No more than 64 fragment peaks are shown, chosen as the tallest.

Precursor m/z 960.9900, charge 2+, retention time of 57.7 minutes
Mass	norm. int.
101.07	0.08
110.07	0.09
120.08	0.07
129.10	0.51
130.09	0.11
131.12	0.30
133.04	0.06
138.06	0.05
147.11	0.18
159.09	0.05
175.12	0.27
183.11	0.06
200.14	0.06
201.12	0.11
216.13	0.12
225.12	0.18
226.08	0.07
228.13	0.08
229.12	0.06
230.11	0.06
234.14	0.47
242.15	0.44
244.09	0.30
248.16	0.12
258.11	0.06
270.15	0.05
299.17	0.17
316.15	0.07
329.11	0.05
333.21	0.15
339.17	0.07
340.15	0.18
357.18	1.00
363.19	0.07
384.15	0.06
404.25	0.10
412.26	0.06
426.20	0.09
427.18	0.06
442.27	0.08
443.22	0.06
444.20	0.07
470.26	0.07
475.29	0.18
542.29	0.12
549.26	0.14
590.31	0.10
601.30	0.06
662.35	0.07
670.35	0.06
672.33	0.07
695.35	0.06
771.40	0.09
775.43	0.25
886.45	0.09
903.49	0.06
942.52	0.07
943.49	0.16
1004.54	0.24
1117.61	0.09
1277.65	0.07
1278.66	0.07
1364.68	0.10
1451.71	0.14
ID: LQDLSSC(cam)ITQGKDAAVSK
Estimated confidence: high, 99%
Runners-up: none found
Modified residues: carbamidomethylation on C7 | Elemental formula: C79H137N23O30S | Calculated monoisotopic mass: 1919.9622 Da | Precursor error: +1.7 ppm | Backbone bonds with an ion: 15 of 17 | From protein: Protein PML (PML, P29590) | Protein positions: 383-400 | Organism: Homo sapiens | Order not fixed by the main ion series: L1-Q2, G11-K12
Peak identities:
101.07 → Imm-Q
129.10 → y1-H2O
130.09 → y1-NH3
133.04 → Imm-C(cam)
147.11 → y1
183.11 → int. LS-H2O
201.12 → int. LS
216.13 → y2-H2O
225.12 → b2-NH3
229.12 → int. DL
230.11 → int. TQ
234.14 → y2
242.15 → b2
244.09 → int. QD
258.11 → int. DAA
316.15 → int. DLS
333.21 → y3
339.17 → b3-H2O
340.15 → b3-NH3
357.18 → b3
404.25 → y4
442.27 → a4
470.26 → b4
475.29 → y5
590.31 → y6
775.43 → y8
886.45 → y9-NH3
903.49 → y9
1004.54 → y10
1117.61 → y11
1277.65 → y12
1278.66 → y12 M+1
1364.68 → y13
1451.71 → y14

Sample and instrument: Sampled organism(s): Homo sapiens. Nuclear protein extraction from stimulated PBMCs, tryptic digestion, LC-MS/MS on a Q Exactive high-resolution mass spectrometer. Sample details: material: peripheral blood mononuclear cells; treatment: inflammatory stimulation; extract: nuclear proteins; method: Q Exactive LC-MS/MS. Digested with trypsin. Ions fragmented via HCD.